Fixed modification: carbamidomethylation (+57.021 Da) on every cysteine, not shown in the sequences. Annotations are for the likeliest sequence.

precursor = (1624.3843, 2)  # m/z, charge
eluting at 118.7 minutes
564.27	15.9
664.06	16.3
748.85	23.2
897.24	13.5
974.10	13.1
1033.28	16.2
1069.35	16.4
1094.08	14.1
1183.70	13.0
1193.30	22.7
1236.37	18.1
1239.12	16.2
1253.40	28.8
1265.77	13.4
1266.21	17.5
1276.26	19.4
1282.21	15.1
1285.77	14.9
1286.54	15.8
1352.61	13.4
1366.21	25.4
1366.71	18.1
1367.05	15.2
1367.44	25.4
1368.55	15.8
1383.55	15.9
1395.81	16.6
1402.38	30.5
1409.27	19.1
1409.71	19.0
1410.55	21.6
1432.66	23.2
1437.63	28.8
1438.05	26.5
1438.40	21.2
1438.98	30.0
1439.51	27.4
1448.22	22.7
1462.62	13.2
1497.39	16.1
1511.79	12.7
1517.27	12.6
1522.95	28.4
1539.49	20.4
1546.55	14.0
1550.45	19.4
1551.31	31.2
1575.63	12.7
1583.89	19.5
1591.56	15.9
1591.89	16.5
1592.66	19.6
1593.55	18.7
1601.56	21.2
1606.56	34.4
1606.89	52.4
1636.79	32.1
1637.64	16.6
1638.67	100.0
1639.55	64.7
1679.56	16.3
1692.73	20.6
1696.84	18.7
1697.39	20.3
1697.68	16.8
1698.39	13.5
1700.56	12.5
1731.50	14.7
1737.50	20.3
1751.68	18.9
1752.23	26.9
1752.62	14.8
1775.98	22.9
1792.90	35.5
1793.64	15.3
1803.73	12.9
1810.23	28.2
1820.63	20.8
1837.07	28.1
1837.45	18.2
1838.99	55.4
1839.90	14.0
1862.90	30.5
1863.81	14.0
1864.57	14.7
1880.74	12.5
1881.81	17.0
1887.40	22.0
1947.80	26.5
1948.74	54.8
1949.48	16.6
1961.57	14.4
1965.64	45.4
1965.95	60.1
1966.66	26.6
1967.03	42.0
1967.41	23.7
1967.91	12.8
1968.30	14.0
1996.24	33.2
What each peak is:
y20++ 1069.35
b13+ 1409.71
y13+ 1438.98
b15-H2O+ 1591.89
y15+ 1638.67
y15+ 13C 1639.55
b16+ 1696.84
y16+ 1752.23
b17+ 1810.23
y17+ 1838.99
y17+ 13C 1839.90
b19+ 1996.24
Top hit: LSALQTQQQLAVQSLSIAN[Deamidated]SSSQTILTLFR
Confidence: 30%
Could also be: LSALQTQQQLAVQSLSIANSSSQ[Deamidated]TILTLFR - 5%; other - 65%
Positional isomers that this scan does not fully resolve.

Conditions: Organism(s): Rhizobium cf. leguminosarum. Experimental condition: material: whole cell lysate; treatment: sulfoquinovose. Digestion of the proteins employed trypsin. MS/MS on LTQ Orbitrap Elite, fragmentation by CID. The fragment scans are low resolution (about ±0.5 m/z).